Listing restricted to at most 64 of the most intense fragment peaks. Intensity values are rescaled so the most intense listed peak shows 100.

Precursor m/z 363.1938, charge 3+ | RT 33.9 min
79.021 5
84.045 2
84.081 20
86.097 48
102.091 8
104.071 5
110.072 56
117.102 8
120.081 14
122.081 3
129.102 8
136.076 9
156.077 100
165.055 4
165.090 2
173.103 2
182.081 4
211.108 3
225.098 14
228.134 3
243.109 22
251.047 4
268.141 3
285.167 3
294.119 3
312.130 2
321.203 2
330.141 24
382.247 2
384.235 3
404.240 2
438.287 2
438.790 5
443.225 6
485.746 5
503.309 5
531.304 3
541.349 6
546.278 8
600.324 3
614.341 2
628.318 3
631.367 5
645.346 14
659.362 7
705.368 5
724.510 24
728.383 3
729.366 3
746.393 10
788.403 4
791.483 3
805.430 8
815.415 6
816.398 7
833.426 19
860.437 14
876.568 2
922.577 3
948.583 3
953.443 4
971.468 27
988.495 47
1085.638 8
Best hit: VQRFNISSH (99%)
Monoisotopic mass: 1086.5570 Da
Mass error: +2.3 ppm
Share of listed intensity explained: 64%
Backbone bonds with an ion: 8 of 8
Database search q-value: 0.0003
From protein: Anaphase-promoting complex subunit 1 (ANAPC1, Q9H1A4)
Position in protein: 366-374
Stretches of unproven order: none
What each peak is:
- Imm-Q-NH3, 84.045
- Imm-L/I, 86.097
- Imm-H, 110.072
- Imm-F, 120.081
- y1, 156.077
- b2-NH3, 211.108
- y2-H2O, 225.098
- b2, 228.134
- y2, 243.109
- internal-QR, 285.167
- y3-H2O, 312.130
- y3, 330.141
- b3, 384.235
- y4, 443.225
- y8-H2O++, 485.746
- a4, 503.309
- b4, 531.304
- internal-QRFN, 546.278
- b5-NH3, 628.318
- b5, 645.346
- y7, 860.437
- y8-NH3, 971.468
- y8, 988.495

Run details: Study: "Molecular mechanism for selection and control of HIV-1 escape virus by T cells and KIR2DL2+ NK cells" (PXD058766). Species in the dataset: Homo sapiens and Human immunodeficiency virus 1. Experimental condition: strain: CD4.221-C*12:02; material: B lymphoblastoid cells; treatment: HIV-1 NL4-3 PolV472A infection; genotype: virus Pol V472A mutant; time: 3 days post infection; extract: HLA class I peptides (W6/32 immunoprecipitation); fraction: even fraction pool. The peptides were measured without protease digestion. Which instrument? Q Exactive HF.